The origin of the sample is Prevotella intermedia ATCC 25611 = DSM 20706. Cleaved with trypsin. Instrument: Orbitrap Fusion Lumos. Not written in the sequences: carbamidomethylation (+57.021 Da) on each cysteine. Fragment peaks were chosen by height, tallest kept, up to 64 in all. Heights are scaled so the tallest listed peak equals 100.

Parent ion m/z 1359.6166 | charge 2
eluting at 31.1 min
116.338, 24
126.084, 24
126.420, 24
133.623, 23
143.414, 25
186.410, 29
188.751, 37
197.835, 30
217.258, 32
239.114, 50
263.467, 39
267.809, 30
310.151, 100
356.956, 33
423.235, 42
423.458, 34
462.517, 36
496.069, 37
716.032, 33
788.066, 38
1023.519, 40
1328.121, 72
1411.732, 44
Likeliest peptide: THALPDEQADKNDNEFVTAVNDM[Oxidation]K
Reliability: 60%
Other possibilities: another sequence or form (40%)
What each peak is: 239.114 (b2); 310.151 (b3); 423.235 (b4)